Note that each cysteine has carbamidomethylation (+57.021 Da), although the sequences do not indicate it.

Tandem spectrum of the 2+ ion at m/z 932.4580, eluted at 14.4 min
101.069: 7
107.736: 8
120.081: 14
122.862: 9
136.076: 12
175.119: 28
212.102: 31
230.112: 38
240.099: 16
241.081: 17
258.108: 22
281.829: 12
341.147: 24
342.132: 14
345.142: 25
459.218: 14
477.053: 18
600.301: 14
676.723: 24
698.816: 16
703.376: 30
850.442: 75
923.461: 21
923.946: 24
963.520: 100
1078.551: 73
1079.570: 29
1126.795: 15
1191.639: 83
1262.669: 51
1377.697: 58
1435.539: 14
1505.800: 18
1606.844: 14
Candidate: QETQDALDIFANETLR
How sure: 99%
Modified residues: none; Molecular formula: C79H126N22O30; Precursor mass error: +0.2 ppm; Matched intensity: 74%
Fragment annotation:
| m/z | ion |
|---|---|
| 101.069 | a1 |
| 120.081 | immonium F |
| 175.119 | y1 |
| 230.112 | a2 |
| 240.099 | b2-H2O |
| 241.081 | b2-NH3 |
| 258.108 | b2 |
| 341.147 | b3-H2O |
| 342.132 | b3-NH3 |
| 345.142 | TQD internal |
| 703.376 | y6 |
| 850.442 | y7 |
| 923.461 | precursor-H2O++ |
| 923.946 | precursor-NH3++ |
| 963.520 | y8 |
| 1078.551 | y9 |
| 1191.639 | y10 |
| 1262.669 | y11 |
| 1377.697 | y12 |

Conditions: Proteolysis: trypsin. Recorded on Orbitrap Fusion Lumos.